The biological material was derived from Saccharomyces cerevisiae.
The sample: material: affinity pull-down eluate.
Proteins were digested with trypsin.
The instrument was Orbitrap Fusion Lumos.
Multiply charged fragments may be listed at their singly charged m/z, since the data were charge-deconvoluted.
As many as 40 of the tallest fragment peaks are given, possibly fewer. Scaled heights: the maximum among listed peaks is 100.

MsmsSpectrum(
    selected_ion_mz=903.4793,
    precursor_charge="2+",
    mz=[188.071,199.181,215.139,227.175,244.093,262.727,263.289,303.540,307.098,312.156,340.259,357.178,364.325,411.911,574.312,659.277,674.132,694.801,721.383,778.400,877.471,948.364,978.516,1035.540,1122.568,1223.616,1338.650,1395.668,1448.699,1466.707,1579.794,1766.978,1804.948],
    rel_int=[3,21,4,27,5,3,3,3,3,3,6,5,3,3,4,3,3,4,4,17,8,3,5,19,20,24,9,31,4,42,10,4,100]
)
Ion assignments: 199.181 a2 | 227.175 b2 | 244.093 internal AGD | 340.259 b3 | 357.178 internal IAGD | 574.312 y4 | 721.383 y5 | 778.400 y6 | 877.471 y7 | 978.516 y8 | 1035.540 y9 | 1122.568 y10 | 1223.616 y11 | 1338.650 y12 | 1395.668 y13 | 1448.699 y14-H2O | 1466.707 y14 | 1579.794 y15
Best match: LIIAGDTSGTVGFWNVR
Conf.: confident
Other candidates: nothing close
Molecular formula: C82H128N22O24 | Calculated monoisotopic mass: 1804.9472 Da | Error: -1.7 ppm | Source protein: DNA damage-binding protein CMR1 (CMR1, Q12510) | Observed mass: 1804.944 Da | Order not shown by the fragments: W14-R17